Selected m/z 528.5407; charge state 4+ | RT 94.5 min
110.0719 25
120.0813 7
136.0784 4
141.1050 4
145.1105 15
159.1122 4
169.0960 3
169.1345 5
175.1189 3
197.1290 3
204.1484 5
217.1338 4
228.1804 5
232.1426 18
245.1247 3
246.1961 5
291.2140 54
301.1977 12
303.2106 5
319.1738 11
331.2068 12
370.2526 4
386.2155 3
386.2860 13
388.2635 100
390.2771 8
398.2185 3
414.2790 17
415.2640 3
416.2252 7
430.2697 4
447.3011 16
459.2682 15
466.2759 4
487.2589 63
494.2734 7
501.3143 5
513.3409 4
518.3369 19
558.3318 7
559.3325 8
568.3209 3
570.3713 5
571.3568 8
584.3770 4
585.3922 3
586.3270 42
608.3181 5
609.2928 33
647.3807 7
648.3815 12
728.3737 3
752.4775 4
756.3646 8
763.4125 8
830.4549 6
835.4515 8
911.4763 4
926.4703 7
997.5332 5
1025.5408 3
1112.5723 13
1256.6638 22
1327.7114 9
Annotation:
291.21  y1
390.28  y2
447.30  y3
518.34  y4
647.38  y5
232.14  b1
331.21  b2
494.27  b3
609.29  b4
756.36  b5
1256.66  b8
1327.71  b9
430.27  y3-NH3
501.31  y4-NH3
204.15  a1
303.21  a2
466.28  a3
728.37  a5
459.27  internal K(itraq4)DA
648.38  internal DFIK(itraq4)
110.07  immonium H
120.08  immonium F
136.08  immonium Y
Proposed peptide: (itraq4)-SVYDFIK(itraq4)DAHEAGVK(itraq4)
Estimated confidence: high, 99%
Other contenders: n/a
Theoretical neutral mass: 2110.1424 Da; Matched intensity: 41%; Backbone bonds with an ion: 12 of 14; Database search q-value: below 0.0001; Residues whose order the peaks leave open: I6-D8

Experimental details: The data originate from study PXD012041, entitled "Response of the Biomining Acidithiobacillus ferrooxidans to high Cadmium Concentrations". Species sampled: Acidithiobacillus ferrooxidans ATCC 53993. Conditions of this sample: strain: ATCC 53993; material: cells; itraq mix: control (114), adapted to 100 mM CdSO4 (115), 60 min shock in 75 mM CdSO4 (116). Proteolysis: trypsin. The measurements were made on TripleTOF 5600.